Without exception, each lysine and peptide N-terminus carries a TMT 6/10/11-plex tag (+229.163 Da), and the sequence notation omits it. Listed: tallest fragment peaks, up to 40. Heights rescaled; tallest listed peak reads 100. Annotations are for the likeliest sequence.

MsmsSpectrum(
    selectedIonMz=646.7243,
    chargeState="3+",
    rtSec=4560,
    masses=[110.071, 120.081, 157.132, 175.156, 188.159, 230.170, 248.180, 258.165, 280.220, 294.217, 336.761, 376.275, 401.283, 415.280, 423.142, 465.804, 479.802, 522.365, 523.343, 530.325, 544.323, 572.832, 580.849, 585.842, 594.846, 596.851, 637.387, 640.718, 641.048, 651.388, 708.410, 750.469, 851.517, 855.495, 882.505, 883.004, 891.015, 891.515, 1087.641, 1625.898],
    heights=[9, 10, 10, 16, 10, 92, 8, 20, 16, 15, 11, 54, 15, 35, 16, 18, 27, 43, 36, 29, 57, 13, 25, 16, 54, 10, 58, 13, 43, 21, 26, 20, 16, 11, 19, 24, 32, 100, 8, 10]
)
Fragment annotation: 376.275: y1 +K, 523.343: y2 +F, 637.387: y3 +N, 750.469: y4 +L, 851.517: y5 +T, 294.217: b1²⁺ +K, 415.280: b3²⁺ +LE, 479.802: b4²⁺ +E, 1087.641: b5 +E, 544.323: b5²⁺, 594.846: b6²⁺ +T, 651.388: b7²⁺ +L, 708.410: b8²⁺ +N, 585.842: b6-H2O²⁺, 640.718: prec-H2O³⁺, 641.048: prec-NH3³⁺, 120.081: imm F, 230.170: intact tag
Candidate sequences:
#1 KLEEETLNFK: 0.99
Molecular formula: C80[13C]12H151N16[15N]3O25; Error: +3.5 ppm; Share of listed intensity explained: 56%; Source protein: Uncharacterized protein (PF3D7_0710200, Q8IBY8); Position in protein: 2401-2410; Precursor neutral mass: 1937.151 Da; Order not fixed by the main ion series: L2-E3

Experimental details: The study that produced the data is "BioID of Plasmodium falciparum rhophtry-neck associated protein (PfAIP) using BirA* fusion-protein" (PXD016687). Sample origin: Plasmodium falciparum. Schizont-stage infected erythrocytes purified, lysed; streptavidin pull-down of biotinylated proteins, on-bead trypsin digestion, TMT6plex labelling and pooling; nanoLC C18 (HSS T3), Q Exactive Plus, positive DDA. Sample conditions: material: schizont-infected erythrocytes; genotype: PfAIP-2xFKBP-GFP with mCherry-FRB-BirA* ligase; extract: streptavidin enrichment of biotinylated proteins; method: TMT labelling, nanoLC-MS/MS Q Exactive Plus, positive DDA; mixed samples: rapalog-treated and untreated. For digestion, trypsin was used.